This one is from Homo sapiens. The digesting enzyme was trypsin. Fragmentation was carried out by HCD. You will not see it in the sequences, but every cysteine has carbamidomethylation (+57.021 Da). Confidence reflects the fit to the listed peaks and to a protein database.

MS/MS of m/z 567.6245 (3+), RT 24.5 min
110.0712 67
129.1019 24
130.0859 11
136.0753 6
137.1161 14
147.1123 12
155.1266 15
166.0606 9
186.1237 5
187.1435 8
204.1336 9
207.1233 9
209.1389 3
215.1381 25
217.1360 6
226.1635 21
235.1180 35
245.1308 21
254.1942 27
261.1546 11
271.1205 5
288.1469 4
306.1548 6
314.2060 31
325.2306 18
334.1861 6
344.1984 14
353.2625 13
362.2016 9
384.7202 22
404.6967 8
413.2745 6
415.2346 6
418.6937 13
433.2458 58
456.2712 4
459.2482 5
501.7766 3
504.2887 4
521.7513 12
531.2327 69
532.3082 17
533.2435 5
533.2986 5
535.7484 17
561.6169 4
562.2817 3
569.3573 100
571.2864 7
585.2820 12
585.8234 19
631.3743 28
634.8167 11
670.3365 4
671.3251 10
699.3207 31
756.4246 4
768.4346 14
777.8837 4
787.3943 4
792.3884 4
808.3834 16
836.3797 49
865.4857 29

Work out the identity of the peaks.
  147.11 y1 +K
  204.13 y2 +G
  261.15 y3 +G
  362.20 y4 +T
  532.31 y6 +VA
  631.37 y7 +V
  768.43 y8 +H
  384.72 y8++
  865.49 y9 +P
  501.78 y10++ +H
  585.82 y12++ +PA
  288.15 b2 +MR
  531.23 b4 +QD
  699.32 b6 +PA
  836.38 b7 +H
  418.69 b7++
  535.75 b9++ +PH
  585.28 b10++ +V
  634.82 b11++ +V
  670.34 b12++ +A
  777.88 b15++ +TGG
  129.10 y1-H2O
  130.09 y1-NH3
  186.12 y2-H2O
  271.12 b2-NH3
  671.33 a6
  808.38 a7
  561.62 precursor-H2O+++
  207.12 int HP-CO
  235.12 int HP
  306.15 int PAH
  334.19 int PHV
  504.29 int PHVVA
  110.07 immonium H

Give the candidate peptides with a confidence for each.
MRQDPAHPHVVATGGK (prob. 99%)

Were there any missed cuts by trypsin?
1 skipped, after R2.

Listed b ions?
b2, b4, b6, b7, b9, b10, b11, b12 and b15.